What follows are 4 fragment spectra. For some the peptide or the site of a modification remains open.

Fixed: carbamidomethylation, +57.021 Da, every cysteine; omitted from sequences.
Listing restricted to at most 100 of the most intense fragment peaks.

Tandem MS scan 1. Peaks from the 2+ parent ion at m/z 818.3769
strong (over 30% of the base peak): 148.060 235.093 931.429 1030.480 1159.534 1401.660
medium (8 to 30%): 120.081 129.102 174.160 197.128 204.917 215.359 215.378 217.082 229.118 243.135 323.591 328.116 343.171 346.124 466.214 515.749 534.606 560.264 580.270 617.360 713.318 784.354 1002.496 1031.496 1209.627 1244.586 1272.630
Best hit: EGRPSGEAFVELESE (0.99)
PTMs: none | Formula: C69H106N18O28 | Calculated mass: 1634.7424 Da
Ion assignments: y1 = 148.060, y2 = 235.093, b3 = 343.171, b7 = 713.318, b8 = 784.354, b9 = 931.429, b9^2+ = 466.214, b10 = 1030.480, b10^2+ = 515.749, b11 = 1159.534, b11^2+ = 580.270, b12 = 1272.630, b13 = 1401.660, y2-H2O = 217.082, y3-H2O = 346.124, a10 = 1002.496, int VE = 229.118, int EL = 243.135, imm. F = 120.081

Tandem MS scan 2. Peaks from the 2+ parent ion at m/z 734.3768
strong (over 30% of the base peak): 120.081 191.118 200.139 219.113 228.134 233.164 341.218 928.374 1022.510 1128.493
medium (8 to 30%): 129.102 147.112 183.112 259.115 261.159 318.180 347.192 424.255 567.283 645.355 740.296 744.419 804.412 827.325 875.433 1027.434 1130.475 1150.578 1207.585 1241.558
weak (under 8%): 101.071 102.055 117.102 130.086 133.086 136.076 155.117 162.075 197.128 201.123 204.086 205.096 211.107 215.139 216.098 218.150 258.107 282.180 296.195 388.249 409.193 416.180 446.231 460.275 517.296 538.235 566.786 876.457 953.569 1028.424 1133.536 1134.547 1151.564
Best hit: AFVQFASQEIAEK (0.65); or AFVQFASQELAEK (0.35)
These differ only by I and L, which have the same mass.
Ion assignments for the first candidate: y1 = 147.112, y3 = 347.192, y4 = 460.275, y7 = 804.412, y9 = 1022.510, y10 = 1150.578, b2 = 219.113, b3 = 318.180, y1-H2O = 129.102, y1-NH3 = 130.086, y10-NH3 = 1133.536, y10-H2O^2+ = 566.786, y10-NH3^2+ = 567.283, a2 = 191.118, imm. Q = 101.071, imm. E = 102.055, imm. F = 120.081, y10-NH3 iso1 = 1134.547

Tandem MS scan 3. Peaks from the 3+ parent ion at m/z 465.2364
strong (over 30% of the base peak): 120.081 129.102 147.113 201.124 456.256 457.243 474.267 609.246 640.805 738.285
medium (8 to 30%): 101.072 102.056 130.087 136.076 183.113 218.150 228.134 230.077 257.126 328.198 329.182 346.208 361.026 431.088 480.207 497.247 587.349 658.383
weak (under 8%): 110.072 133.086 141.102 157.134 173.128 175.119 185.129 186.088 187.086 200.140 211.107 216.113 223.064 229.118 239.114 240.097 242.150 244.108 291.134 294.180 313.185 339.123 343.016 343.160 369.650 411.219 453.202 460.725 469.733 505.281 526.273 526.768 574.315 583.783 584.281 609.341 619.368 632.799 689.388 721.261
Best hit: LNDLEEALQQAK plus a sodium ion in place of a proton (+21.982 Da), site not determined (0.90)
Ion assignments: y1 = 147.113, y2 = 218.150, y3 = 346.208, y4 = 474.267, y5 = 587.349, y5^2+ = 294.180, y6 = 658.383, y8^2+ = 469.733, y9^2+ = 526.273, y10^2+ = 583.783, y11^2+ = 640.805, b2 = 228.134, b3 = 343.160, y1-H2O = 129.102, y1-NH3 = 130.087, y2-NH3 = 201.124, y3-H2O = 328.198, y3-NH3 = 329.182, y4-H2O = 456.256, y4-NH3 = 457.243, y8-H2O^2+ = 460.725, b2-NH3 = 211.107, a2 = 200.140, int ALQ = 313.185, imm. Q = 101.072, imm. E = 102.056, y10^2+ iso1 = 584.281

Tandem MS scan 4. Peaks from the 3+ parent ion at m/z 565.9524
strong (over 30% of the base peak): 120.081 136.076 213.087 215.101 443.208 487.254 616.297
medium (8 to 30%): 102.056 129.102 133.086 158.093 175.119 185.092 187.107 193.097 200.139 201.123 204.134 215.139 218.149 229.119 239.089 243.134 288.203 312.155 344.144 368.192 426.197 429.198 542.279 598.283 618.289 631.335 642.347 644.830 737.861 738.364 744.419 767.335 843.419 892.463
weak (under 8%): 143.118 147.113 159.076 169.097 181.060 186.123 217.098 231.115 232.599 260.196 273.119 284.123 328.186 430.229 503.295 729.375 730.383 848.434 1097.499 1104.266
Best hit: unassigned

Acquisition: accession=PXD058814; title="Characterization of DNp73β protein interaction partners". Sample species: Homo sapiens. Peptides were produced with trypsin as the protease. Fragment spectra were generated by HCD and measured on Q Exactive HF.